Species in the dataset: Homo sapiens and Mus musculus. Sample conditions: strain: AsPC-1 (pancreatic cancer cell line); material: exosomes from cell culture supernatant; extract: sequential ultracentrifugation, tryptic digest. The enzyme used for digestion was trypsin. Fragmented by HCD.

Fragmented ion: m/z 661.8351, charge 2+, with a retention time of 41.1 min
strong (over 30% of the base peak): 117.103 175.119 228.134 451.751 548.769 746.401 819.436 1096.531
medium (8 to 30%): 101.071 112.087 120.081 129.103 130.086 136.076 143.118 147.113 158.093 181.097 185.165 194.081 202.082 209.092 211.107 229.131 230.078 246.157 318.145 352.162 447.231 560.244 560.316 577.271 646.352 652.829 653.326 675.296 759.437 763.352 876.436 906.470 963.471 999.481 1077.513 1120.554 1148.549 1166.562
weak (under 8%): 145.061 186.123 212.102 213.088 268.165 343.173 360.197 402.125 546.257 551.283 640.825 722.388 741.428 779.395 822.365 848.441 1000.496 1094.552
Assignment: [Gln->pyro-Glu]-QPPDRWLSNAR [about even]; or [Gln->pyro-Glu]-QPPDRWISNAR [about even]
Observed mass: 1321.656 Da
Peak assignments, assuming the first:
175.12  y1
246.16  y2
360.20  y3
447.23  y4
560.32  y5
746.40  y6
451.75  y7++
209.09  b2
577.27  b5
763.35  b6
876.44  b7
963.47  b8
1077.51  b9
1148.55  b10
158.09  y1-NH3
229.13  y2-NH3
343.17  y3-NH3
1000.50  y8-NH3
560.24  b5-NH3
181.10  a2
848.44  a7
1120.55  a10
652.83  p-H2O++
653.33  p-NH3++
202.08  internal SN
213.09  internal PD
101.07  imm Q
112.09  imm R-NH3